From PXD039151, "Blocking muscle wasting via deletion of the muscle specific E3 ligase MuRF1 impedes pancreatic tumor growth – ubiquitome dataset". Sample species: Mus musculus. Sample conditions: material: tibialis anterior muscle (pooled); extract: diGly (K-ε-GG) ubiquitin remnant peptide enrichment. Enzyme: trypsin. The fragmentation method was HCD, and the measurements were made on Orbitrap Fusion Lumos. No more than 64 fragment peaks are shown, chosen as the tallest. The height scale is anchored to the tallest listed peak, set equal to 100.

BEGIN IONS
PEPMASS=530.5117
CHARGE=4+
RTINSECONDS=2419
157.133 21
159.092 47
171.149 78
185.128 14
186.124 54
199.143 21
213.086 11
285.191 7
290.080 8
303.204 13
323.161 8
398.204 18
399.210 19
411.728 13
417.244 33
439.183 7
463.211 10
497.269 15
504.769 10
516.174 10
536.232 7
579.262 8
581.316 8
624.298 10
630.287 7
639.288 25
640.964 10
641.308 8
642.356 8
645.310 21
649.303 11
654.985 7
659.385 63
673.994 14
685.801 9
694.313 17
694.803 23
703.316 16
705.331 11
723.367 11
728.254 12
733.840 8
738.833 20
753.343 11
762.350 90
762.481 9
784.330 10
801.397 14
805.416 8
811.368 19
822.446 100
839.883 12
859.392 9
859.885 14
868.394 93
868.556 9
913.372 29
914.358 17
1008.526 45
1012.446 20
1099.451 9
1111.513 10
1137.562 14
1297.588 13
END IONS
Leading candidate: VVGKPDPEC[+57.0215]EWYK[+114.0429]NGVK
P(correct): 99%
Runners-up: none close
PTMs: carbamidomethylation on C9 and a diglycine remnant of ubiquitin on K13
Mass error: -1.3 ppm
Cleavages seen: 11 of 16
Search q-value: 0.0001
From protein: Titin (Ttn, A2ASS6)
Order not fixed by the main ion series: G3-K4, P5-D6, P7-E8, G15-K17
Explained peaks:
- 822.446: b8
- 868.394: y13²⁺
- 762.350: y11²⁺
- 171.149: a2
- 659.385: y5
- 186.124: int(GK)
- 159.092: imm W
- 1008.526: y7
- 417.244: y4
- 199.143: b2
- 398.204: int(GKPD)
- 1137.562: y8
- 673.994: y16³⁺
- 859.885: y13-NH3²⁺
- 1297.588: b11
- 411.728: b8²⁺
- 303.204: y3
- 728.254: int(PDPEC[+57.0215]E)
- 213.086: int(PD)
- 649.303: b11²⁺
- 753.343: y11-H2O²⁺
- 1111.513: b10
- 640.964: y15³⁺
- 504.769: y7²⁺
- 516.174: int(PEC[+57.0215]E)
- 859.392: y13-H2O²⁺
- 290.080: int(EC[+57.0215])
- 805.416: b8-NH3
- 579.262: y13³⁺
- 642.356: y5-NH3
- 439.183: int(PDPE)
- 285.191: y3-H2O